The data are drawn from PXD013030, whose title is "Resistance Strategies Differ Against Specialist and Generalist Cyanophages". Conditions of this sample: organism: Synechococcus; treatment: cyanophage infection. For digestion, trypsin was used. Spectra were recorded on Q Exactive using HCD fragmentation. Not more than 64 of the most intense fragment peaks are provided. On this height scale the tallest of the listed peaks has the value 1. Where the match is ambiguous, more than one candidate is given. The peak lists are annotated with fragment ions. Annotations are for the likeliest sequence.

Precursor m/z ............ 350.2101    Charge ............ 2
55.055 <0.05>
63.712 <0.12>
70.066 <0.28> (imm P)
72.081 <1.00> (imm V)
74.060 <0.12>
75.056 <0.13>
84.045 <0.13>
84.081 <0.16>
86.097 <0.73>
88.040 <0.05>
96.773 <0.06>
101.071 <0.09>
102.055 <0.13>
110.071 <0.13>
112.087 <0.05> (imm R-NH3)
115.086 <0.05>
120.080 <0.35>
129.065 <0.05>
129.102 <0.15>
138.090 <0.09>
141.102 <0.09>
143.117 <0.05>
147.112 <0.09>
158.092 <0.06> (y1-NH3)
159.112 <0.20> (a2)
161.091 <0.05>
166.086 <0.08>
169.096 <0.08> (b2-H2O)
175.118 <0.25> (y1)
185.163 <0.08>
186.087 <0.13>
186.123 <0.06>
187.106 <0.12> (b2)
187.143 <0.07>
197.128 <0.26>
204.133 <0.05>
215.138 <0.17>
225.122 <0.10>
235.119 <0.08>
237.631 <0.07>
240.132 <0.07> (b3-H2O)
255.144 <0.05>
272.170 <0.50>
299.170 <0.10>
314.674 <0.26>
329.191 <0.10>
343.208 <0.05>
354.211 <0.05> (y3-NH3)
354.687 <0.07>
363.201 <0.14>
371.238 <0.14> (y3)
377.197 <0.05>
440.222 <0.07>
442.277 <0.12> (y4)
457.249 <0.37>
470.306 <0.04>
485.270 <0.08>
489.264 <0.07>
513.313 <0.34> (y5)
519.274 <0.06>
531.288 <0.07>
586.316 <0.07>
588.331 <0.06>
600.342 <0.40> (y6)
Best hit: VSAAPVR (98%)
Modifications: none
Formula: C30H54N10O9
Monoisotopic mass: 698.4075 Da
Explained intensity: 34%
Backbone bonds with an ion: 5 of 6
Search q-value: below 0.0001
Measured neutral mass: 698.406 Da